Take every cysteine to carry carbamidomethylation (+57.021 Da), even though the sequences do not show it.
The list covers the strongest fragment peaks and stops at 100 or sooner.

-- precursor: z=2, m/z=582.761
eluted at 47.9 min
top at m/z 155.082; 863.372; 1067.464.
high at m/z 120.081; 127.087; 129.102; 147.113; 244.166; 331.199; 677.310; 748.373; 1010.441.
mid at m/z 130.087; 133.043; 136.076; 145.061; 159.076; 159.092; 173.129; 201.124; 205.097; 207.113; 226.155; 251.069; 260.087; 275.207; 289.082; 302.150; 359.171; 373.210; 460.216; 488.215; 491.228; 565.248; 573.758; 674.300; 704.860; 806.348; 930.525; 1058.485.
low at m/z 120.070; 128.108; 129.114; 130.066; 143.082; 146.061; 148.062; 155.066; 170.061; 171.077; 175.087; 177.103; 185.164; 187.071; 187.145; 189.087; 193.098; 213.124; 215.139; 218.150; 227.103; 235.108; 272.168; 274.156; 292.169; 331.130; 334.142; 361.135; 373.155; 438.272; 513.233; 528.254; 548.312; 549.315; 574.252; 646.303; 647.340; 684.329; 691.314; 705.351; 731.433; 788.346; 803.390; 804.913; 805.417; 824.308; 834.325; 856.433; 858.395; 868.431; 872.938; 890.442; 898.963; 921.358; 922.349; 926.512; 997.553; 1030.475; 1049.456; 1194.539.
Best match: PGFGEWCSPK - confident, 99%
Elemental formula: C53H73N13O15S
Monoisotopic mass: 1163.5070 Da
Bonds covered: 9 of 9
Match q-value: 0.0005
From protein: DNA, SC038 (AO090038000471, Q2U2F8)
Location: 113-122
Protein's organism: Aspergillus oryzae
Order taken from the database: none
Matched peaks: 120.081: imm. F | 127.087: a2 | 129.102: y1-H2O | 130.087: y1-NH3 | 133.043: imm. C(cam) | 147.113: y1 | 155.082: b2 | 159.076: int(GE-CO) | 159.092: imm. W | 177.103: int(GF-CO) | 187.071: int(GE) | 205.097: int(GF) | 226.155: y2-H2O | 244.166: y2 | 274.156: a3 | 302.150: b3 | 331.199: y3 | 334.142: int(FGE) | 359.171: b4 | 488.215: b5 | 491.228: y4 | 573.758: precursor-H2O²⁺ | 574.252: precursor-NH3²⁺ | 646.303: a6 | 674.300: b6 | 677.310: y5 | 788.346: y6-H2O | 806.348: y6 | 834.325: b7 | 863.372: y7 | 921.358: b8 | 1010.441: y8 | 1049.456: y9-H2O | 1067.464: y9

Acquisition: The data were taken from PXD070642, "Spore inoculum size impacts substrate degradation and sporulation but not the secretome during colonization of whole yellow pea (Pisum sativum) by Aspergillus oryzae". The study covers Lathyrus oleraceus and Aspergillus oryzae RIB40. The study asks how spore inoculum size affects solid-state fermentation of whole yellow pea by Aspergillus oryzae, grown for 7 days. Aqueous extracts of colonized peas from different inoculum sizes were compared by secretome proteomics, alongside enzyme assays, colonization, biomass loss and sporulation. Experimental condition: material: aqueous extract of colonized pea; time: 7 days; medium: whole yellow pea (solid-state fermentation). The digestion used trypsin. The experiment used Orbitrap Exploris 480 as its mass spectrometer.